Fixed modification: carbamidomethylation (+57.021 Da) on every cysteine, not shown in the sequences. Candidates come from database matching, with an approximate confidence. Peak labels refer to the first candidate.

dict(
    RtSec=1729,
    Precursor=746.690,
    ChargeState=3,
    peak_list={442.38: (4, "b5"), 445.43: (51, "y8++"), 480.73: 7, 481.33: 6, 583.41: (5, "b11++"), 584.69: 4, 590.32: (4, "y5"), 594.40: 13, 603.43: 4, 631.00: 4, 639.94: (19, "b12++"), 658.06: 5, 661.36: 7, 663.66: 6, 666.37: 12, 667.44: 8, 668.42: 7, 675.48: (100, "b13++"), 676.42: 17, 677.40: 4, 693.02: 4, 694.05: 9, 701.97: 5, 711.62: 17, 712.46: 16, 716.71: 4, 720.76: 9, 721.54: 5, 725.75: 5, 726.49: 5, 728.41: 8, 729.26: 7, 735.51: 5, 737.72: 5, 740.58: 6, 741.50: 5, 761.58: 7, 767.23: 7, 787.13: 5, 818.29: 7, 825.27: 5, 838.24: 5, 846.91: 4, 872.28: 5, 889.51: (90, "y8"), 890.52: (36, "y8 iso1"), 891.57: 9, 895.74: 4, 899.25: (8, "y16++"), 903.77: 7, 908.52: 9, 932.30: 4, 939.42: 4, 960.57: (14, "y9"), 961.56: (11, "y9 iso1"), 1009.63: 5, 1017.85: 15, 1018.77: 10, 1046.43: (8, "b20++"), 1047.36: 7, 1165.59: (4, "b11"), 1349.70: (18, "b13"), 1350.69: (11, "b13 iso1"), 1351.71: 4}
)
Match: VISAASCTTNCLAPMADTLNK
Conf.: 0.90
Modifications: only the fixed ones | Formula: C91H156N26O33S3 | Share of listed intensity explained: 53% | Source protein: Glyceraldehyde-3-phosphate dehydrogenase (gap, A0AAC9QQJ1) | Protein positions: 147-167 | Observed mass: 2237.048 Da | Stretches of unproven order: V1-A5, S6-C11, P14-A16, D17-N20

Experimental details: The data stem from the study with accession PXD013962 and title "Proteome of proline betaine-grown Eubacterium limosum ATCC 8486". The sample under study is from Eubacterium limosum. Digestion protease: trypsin. Spectra were acquired on Orbitrap Fusion. Fragments were measured at unit resolution, so match them within 0.5 m/z.